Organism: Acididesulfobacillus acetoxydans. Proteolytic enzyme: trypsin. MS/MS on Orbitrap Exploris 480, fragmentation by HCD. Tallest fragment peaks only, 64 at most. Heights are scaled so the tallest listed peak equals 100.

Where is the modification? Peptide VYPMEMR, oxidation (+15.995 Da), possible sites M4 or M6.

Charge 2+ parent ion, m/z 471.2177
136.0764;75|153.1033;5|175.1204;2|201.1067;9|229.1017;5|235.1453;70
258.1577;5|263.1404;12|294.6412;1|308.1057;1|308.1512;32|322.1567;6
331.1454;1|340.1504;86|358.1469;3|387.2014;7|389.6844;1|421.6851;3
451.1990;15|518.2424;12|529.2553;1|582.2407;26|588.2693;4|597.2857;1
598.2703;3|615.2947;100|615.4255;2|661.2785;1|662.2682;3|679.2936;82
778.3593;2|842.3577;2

ion(s): y2 at 322.1567 and y3 at 451.1990 | fits: M6 | does not fit: M4. The modification is located at M6, i.e. VYPMEM(ox)R.

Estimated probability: 0.99
Peak annotations: 175.1204 y1; 322.1567 y2; 451.1990 y3; 582.2407 y4; 679.2936 y5; 340.1504 y5^2+; 842.3577 y6; 421.6851 y6^2+; 263.1404 b2; 258.1577 y2-CH4SO; 387.2014 y3-CH4SO; 518.2424 y4-CH4SO; 615.2947 y5-CH4SO; 661.2785 y5-H2O; 662.2682 y5-NH3; 308.1512 y5-CH4SO^2+; 331.1454 y5-H2O^2+; 778.3593 y6-CH4SO; 389.6844 y6-CH4SO^2+; 235.1453 a2; 201.1067 internal PM-CO; 229.1017 internal PM; 358.1469 internal PME; 136.0764 imm. Y